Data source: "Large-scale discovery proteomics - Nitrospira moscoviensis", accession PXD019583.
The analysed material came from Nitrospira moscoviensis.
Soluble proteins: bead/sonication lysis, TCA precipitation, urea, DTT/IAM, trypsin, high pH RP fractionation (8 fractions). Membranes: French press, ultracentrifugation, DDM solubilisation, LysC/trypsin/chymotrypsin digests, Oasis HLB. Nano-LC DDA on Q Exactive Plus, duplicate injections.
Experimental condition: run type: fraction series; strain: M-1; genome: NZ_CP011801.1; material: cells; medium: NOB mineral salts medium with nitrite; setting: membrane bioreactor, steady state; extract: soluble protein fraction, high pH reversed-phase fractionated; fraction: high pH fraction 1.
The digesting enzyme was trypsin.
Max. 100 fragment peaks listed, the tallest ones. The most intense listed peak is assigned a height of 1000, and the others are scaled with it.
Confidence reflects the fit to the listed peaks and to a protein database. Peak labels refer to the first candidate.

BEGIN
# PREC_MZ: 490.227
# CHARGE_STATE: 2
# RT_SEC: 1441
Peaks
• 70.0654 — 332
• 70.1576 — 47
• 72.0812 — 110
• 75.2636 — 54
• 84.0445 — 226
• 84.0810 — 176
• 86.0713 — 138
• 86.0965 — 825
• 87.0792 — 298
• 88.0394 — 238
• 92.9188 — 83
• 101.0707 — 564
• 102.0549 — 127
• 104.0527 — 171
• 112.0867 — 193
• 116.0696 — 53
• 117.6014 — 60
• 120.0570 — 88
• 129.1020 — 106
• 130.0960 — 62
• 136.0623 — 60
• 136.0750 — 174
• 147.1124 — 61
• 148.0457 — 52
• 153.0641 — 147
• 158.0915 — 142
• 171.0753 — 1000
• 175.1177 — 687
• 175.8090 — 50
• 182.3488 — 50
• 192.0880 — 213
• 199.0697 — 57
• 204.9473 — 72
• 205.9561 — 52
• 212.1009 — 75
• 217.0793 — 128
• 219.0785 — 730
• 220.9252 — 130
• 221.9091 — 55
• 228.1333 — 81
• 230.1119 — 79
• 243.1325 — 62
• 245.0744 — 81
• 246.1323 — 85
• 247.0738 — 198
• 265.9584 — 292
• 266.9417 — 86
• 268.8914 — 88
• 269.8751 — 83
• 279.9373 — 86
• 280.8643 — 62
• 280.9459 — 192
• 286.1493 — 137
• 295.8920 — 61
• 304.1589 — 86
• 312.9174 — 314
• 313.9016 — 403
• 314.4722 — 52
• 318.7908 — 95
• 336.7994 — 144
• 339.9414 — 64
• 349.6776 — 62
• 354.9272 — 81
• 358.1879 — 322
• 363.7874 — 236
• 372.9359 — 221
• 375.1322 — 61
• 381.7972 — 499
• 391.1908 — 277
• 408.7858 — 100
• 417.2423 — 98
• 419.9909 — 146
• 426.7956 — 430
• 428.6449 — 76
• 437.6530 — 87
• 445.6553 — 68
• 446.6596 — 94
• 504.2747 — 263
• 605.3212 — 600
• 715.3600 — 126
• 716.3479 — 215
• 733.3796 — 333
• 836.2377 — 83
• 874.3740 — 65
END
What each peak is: y1 +R (175.12), y2 +E (304.16), y3 +S (391.19), y4 +L (504.27), y5 +T (605.32), y6 +Q (733.38), b2 +DM (247.07), b3 +Q (375.13), y1-NH3 (158.09), y2-H2O (286.15), y6-NH3 (716.35), y6-H2O++ (358.19), a1 (88.04), a2 (219.08), E-H2O immonium (84.04), L/I immonium (86.10), Q immonium (101.07), E immonium (102.05), M immonium (104.05), R-NH3 immonium (112.09)
Proposed sequence: DMQTLSER
Probability correct: 99%
Theoretical neutral mass: 978.4440 Da | Cleavages seen: 6 of 7 | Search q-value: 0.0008 | Protein match: Lipoprotein (NITMOv2_3025, A0A0K2GEQ2) | Residues: 255-262